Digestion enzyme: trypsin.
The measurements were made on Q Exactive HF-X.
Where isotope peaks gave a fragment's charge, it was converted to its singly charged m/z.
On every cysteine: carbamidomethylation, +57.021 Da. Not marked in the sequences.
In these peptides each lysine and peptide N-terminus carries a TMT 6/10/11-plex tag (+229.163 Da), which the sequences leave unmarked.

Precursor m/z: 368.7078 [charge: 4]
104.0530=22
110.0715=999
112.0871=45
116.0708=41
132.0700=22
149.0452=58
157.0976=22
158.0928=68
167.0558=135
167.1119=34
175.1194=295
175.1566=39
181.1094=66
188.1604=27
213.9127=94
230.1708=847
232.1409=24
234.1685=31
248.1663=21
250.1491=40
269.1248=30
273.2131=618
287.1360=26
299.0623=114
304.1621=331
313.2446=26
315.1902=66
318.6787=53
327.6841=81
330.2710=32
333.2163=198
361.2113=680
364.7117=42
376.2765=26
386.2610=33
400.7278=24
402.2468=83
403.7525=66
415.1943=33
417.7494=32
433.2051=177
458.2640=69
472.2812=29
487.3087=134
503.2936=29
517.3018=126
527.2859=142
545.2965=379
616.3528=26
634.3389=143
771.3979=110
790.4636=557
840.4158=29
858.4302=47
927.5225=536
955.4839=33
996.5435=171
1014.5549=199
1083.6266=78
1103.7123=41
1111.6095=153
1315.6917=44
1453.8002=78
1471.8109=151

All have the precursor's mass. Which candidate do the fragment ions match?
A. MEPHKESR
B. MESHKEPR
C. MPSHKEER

Answer: C

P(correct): 99%
Assigned peaks: imm(H) (110.07); cleaved tag (230.17); b1 (361.21); y4 (790.46); y5 (927.52); b3 (545.30); y2 (304.16); y1 (175.12); y6 (1014.55); a1 (333.22); y3 (433.21); y6-H2O (996.54); y7 (1111.61); precursor (1471.81); b3-H2O (527.29); int(KE) (487.31); a3 (517.30); b2 (458.26); y1-NH3 (158.09); imm(R-NH3) (112.09); y3-H2O (415.19); int(KEE) (616.35); y2-NH3 (287.14); imm(M) (104.05)